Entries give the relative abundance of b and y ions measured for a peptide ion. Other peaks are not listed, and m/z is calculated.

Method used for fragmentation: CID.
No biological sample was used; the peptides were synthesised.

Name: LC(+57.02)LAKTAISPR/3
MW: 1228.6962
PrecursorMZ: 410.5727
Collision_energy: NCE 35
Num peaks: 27
175.119 1 y1
180.106 1 y3++
236.648 3 y4++
272.166 3 y5++
272.172 3 y2
274.122 17 b2
293.673 1 b5++
322.690 3 y6++
344.197 1 b6++
359.204 15 y3
379.715 8 b7++
386.737 9 y7++
387.206 9 b3
422.256 14 y8++
436.257 2 b8++
458.243 6 b4
472.288 15 y4
478.798 100 y9++
528.299 1 b10++
543.325 4 y5
558.813 19 y10++
586.338 5 b5
644.373 3 y6
687.386 1 b6
758.423 3 b7
772.468 1 y7
871.507 1 b8

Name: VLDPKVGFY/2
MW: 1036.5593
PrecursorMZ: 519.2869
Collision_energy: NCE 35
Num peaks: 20
182.081 4 y1
213.160 27 b2
277.171 1 b5++
328.187 26 b3
329.150 1 y2
355.697 1 y6++
386.171 1 y3
413.211 5 y7++
425.239 1 b4
428.750 2 b8++
469.753 2 y8++
485.239 1 y4
553.334 1 b5
613.334 1 y5
652.403 1 b6
709.424 3 b7
710.387 61 y6
825.414 100 y7
856.493 10 b8
938.498 3 y8

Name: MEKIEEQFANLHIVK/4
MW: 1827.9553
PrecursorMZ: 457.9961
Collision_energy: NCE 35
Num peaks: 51
147.113 4 y1
166.113 1 y4+++
195.096 1 b3++
203.808 1 y5+++
241.822 1 y6+++
246.181 4 y2
248.666 4 y4++
261.090 11 b2
305.208 3 y5++
314.524 3 y8+++
316.160 2 b5++
357.210 4 y9+++
359.265 9 y3
362.229 7 y6++
380.681 8 b6++
389.185 10 b3
397.748 28 y7++
400.224 2 y10+++
444.710 16 b7++
471.282 51 y8++
480.933 2 y12+++
490.906 8 b12+++
496.324 12 y4
502.269 2 b4
518.244 29 b8++
523.631 100 y13+++
528.601 9 b13+++
535.311 10 y9++
553.763 2 b9++
566.646 60 y14+++
599.833 8 y10++
609.408 6 y5
610.784 6 b10++
631.312 5 b5
664.354 6 y11++
667.326 2 b11++
720.896 16 y12++
723.451 16 y6
735.856 3 b12++
760.355 4 b6
784.943 1 y13++
792.398 5 b13++
794.488 6 y7
841.932 1 b14++
888.413 2 b7
941.557 2 y8
1035.482 1 b8
1069.615 1 y9
1106.519 1 b9
1198.658 1 y10
1220.562 1 b10

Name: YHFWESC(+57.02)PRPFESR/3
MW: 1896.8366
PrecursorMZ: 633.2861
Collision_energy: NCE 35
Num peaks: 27
262.151 6 y2
301.130 24 b2
317.642 1 b4++
318.161 1 y5++
391.194 1 y3
396.212 1 y6++
425.680 1 b6++
444.738 1 y7++
448.198 12 b3
505.695 1 b7++
524.753 1 y8++
538.262 1 y4
568.269 10 y9++
635.315 1 y5
725.830 32 y11++
754.332 1 b11++
763.320 2 b5
791.416 1 y6
799.364 100 y12++
818.854 8 b12++
850.352 1 b6
867.894 1 y13++
888.469 1 y7
1010.383 1 b7
1048.499 1 y8
1107.435 1 b8
1263.536 1 b9

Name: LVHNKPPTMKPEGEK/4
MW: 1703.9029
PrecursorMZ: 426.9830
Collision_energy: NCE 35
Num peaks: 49
147.113 1 y1
167.092 1 y3++
198.124 1 b5+++
213.160 4 b2
230.475 1 b6+++
232.634 1 b4++
262.826 1 b7+++
276.155 1 y2
280.140 3 y5++
296.508 1 b8+++
296.682 1 b5++
307.157 1 y8+++
333.177 1 y3
339.508 1 y9+++
344.187 1 y6++
345.208 4 b6++
350.219 3 b3
371.858 22 y10+++
382.887 1 b10+++
409.707 2 y7++
414.557 1 y11+++
415.238 2 b11+++
444.259 1 b8++
452.571 8 y12+++
460.231 1 y8++
462.219 1 y4
464.262 1 b4
477.259 1 b13+++
498.257 100 y13+++
508.758 7 y9++
509.779 5 b9++
520.273 4 b14+++
531.280 10 y14+++
557.284 5 y10++
559.272 2 y5
573.826 1 b10++
592.357 3 b5
621.332 1 y11++
622.353 1 b11++
678.353 2 y12++
686.874 1 b12++
689.409 1 b6
779.906 1 b14++
818.408 1 y7
887.510 1 b8
919.455 1 y8
1016.508 1 y9
1018.550 1 b9
1113.561 1 y10

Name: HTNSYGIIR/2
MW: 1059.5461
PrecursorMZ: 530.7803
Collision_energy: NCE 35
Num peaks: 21
175.119 10 y1
239.114 34 b2
288.203 4 y2
302.130 1 b5++
311.190 1 y5++
353.157 2 b3
387.182 3 b7++
401.287 6 y3
411.727 1 y7++
440.189 2 b4
443.725 1 b8++
458.309 17 y4
462.251 2 y8++
603.252 2 b5
621.372 11 y5
660.274 3 b6
708.404 20 y6
773.358 6 b7
822.447 100 y7
886.442 8 b8
923.495 61 y8

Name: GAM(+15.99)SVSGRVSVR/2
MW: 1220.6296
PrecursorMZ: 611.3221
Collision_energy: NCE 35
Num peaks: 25
175.119 18 y1
274.187 11 y2
276.101 10 b3
337.209 22 y6++
361.219 16 y3
363.133 11 b4
430.259 10 y8++
431.216 2 b9++
460.288 20 y4
462.202 7 b5
524.266 14 b11++
547.293 28 y10++
549.234 25 b6
582.811 23 y11++
606.255 1 b7
616.389 4 y5
673.410 6 y6
760.442 16 y7
762.356 23 b8
859.511 6 y8
861.425 12 b9
946.543 20 y9
948.457 5 b10
1047.525 77 b11
1093.578 100 y10

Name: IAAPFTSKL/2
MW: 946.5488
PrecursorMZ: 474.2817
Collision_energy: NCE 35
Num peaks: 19
185.128 53 b2
256.166 37 b3
260.197 3 y2
298.176 1 y5++
346.703 18 y6++
347.229 18 y3
353.218 3 b4
382.221 47 y7++
408.734 22 b8++
417.740 8 y8++
448.277 3 y4
500.287 3 b5
595.345 4 y5
601.334 2 b6
688.366 5 b7
692.398 100 y6
763.435 83 y7
816.461 11 b8
834.472 14 y8

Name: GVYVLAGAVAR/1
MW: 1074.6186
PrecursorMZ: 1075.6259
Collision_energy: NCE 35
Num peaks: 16
320.160 13 b3
345.224 4 y3
416.262 8 y4
419.229 26 b4
473.283 29 y5
532.313 19 b5
544.320 30 y6
603.350 29 b6
657.404 28 y7
660.372 36 b7
731.409 100 b8
756.473 22 y8
830.477 41 b9
901.514 16 b10
919.536 22 y9
1018.604 5 y10

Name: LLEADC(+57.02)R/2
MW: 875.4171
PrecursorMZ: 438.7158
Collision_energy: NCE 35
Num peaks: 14
175.119 1 y1
227.175 35 b2
261.110 1 y4++
325.632 2 y5++
335.150 13 y2
356.218 9 b3
382.174 4 y6++
427.255 4 b4
450.177 8 y3
521.214 22 y4
542.282 6 b5
650.256 100 y5
702.313 1 b6
763.340 4 y6

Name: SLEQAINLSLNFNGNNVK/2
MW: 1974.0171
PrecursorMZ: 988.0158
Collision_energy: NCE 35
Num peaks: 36
330.166 1 b3
360.224 3 y3
458.225 2 b4
474.267 3 y4
510.267 1 y9++
529.262 10 b5
531.289 13 y5
610.325 1 y11++
642.346 14 b6
645.331 20 y6
667.347 1 y12++
756.389 8 b7
759.407 1 y14++
792.400 24 y7
823.436 7 y15++
869.473 46 b8
887.958 6 y16++
906.443 63 y8
944.500 1 y17++
956.505 14 b9
1019.527 31 y9
1069.589 12 b10
1106.559 100 y10
1183.632 13 b11
1219.643 26 y11
1330.700 17 b12
1333.686 68 y12
1444.743 12 b13
1446.770 19 y13
1501.765 3 b14
1517.807 9 y14
1615.807 5 b15
1645.866 1 y15
1729.850 6 b16
1774.908 1 y16
1828.919 10 b17

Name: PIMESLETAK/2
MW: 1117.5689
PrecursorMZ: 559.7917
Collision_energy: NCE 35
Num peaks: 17
211.144 17 b2
218.150 1 y2
319.198 3 y3
342.185 5 b3
389.203 1 y7++
448.240 3 y4
454.723 1 y8++
471.227 6 b4
511.265 1 y9++
648.356 14 y6
671.343 1 b6
777.399 21 y7
800.386 3 b7
901.434 1 b8
908.439 100 y8
972.471 1 b9
1021.523 7 y9

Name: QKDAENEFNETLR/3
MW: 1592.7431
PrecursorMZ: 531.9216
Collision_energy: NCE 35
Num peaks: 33
175.119 6 y1
186.598 1 b3++
195.129 1 y3++
222.116 1 b4++
257.161 1 b2
286.637 1 b5++
288.203 8 y2
316.672 8 y5++
343.659 2 b6++
389.251 31 y3
390.206 34 y6++
443.225 2 b4
454.727 7 y7++
511.749 18 y8++
518.293 39 y4
538.736 3 b9++
572.267 6 b5
576.270 2 y9++
603.257 9 b10++
611.789 1 y10++
632.336 100 y5
653.781 4 b11++
669.302 11 y11++
686.310 4 b6
710.323 5 b12++
733.350 4 y12++
779.405 50 y6
815.353 16 b7
908.447 5 y7
962.421 4 b8
1022.490 1 y8
1076.464 1 b9
1205.507 1 b10